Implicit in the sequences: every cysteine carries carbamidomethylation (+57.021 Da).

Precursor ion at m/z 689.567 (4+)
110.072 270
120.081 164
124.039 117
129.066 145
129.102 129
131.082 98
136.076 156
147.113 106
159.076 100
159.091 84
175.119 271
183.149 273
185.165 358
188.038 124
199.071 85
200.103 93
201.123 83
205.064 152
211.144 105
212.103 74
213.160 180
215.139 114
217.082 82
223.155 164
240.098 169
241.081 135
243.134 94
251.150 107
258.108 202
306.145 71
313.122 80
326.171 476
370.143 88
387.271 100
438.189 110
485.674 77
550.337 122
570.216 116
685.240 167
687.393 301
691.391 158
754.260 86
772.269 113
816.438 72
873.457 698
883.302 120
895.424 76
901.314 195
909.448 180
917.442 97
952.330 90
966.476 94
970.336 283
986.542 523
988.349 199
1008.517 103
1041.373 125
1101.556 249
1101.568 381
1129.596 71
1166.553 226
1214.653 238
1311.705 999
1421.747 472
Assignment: STDHEDSESAQEQPLDIGEHYLVR
Assignment confidence: 99%
Not ruled out: none in contention
Modifications: none | Formula: C115H175N33O46 | Calculated mass: 2754.2369 Da | Intensity explained: 70% | Backbone bonds with an ion: 15 of 23 | Protein: Histone acetyltransferase (LOC118264162, A0A2H1WNL7) | Location: 24-47 | Species: Spodoptera frugiperda | Residues the ladder does not order: S1-E5, A10-Q13, L22-V23
Labelled peaks: imm(H) at 110.07, int(SA-CO) at 131.08, imm(Y) at 136.08, int(SA) at 159.08, y1 at 175.12, int(PL-CO) at 183.15, int(LV-CO) at 185.17, int(TD-H2O) at 199.07, int(AQ) at 200.10, int(PL) at 211.14, int(LV) at 213.16, int(TD) at 217.08, int(QE-H2O) at 240.10, int(QE) at 258.11, int(PLD) at 326.17, y3 at 387.27, b9-H2O²⁺ at 485.67, y4 at 550.34, b5 at 570.22, b6 at 685.24, y5 at 687.39, b7-H2O at 754.26, b7 at 772.27, y6 at 816.44, y7 at 873.46, b8-H2O at 883.30, b8 at 901.31, b9-H2O at 970.34, y8 at 986.54, b9 at 988.35, b10-H2O at 1041.37, y9 at 1101.57, y10 at 1214.65, y11 at 1311.71, y12-H2O at 1421.75

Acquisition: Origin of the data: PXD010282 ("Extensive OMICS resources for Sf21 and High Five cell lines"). Species in the dataset: Spodoptera frugiperda and Trichoplusia ni. Digestion protease: trypsin. Fragments with a clear isotope pattern were recalculated as singly charged ions.